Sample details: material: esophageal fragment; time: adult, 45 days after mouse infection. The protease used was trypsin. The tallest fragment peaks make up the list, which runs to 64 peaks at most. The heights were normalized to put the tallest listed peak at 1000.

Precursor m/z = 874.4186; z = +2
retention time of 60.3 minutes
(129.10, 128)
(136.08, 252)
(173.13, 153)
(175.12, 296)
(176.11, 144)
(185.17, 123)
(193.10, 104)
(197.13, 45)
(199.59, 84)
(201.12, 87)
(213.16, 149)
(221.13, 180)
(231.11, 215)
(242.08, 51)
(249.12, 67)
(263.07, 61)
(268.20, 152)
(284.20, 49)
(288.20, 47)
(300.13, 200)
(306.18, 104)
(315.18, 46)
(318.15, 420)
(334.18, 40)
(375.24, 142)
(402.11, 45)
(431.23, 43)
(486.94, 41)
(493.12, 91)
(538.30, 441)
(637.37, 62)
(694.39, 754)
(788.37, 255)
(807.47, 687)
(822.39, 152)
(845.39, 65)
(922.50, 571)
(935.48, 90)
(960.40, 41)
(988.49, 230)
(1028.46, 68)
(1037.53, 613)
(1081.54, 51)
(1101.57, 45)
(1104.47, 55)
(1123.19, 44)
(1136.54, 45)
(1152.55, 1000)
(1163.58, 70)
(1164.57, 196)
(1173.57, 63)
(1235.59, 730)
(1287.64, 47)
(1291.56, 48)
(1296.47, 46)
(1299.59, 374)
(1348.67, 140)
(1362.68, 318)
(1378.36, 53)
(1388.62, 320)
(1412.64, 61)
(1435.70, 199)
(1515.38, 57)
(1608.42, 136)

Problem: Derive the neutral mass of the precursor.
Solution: The calculation (m/z − 1.00728) × 2 returns 1746.823 Da.

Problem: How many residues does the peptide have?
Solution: Residue count: 15.

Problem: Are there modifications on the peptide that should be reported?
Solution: Yes. Modification list: oxidation on M5.

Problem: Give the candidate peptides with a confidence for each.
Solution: {"FTSLM[Oxidation]DDDLGVYSLR": 0.99}

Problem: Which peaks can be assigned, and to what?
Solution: y10 = 1152.55, y6 = 694.39, y11-CH4SO = 1235.59, y7 = 807.47, y9 = 1037.53, y8 = 922.50, y4 = 538.30, b3-H2O = 318.15, y11 = 1299.59, y1 = 175.12, immonium Y = 136.08, b2-H2O = 231.11, y13-CH4SO = 1435.70, a2 = 221.13, internal SL-CO = 173.13, y3 = 375.24, y12-CH4SO = 1348.67, internal M[Oxidation]DDD = 493.12, internal SL = 201.12, b2 = 249.12, y5 = 637.37, internal M[Oxidation]D = 263.07, y2 = 288.20, b4-H2O = 431.23

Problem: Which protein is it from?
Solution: Titin (A0A5K4F423), residues 49 to 63 (not unique: other genes encoding it, 1).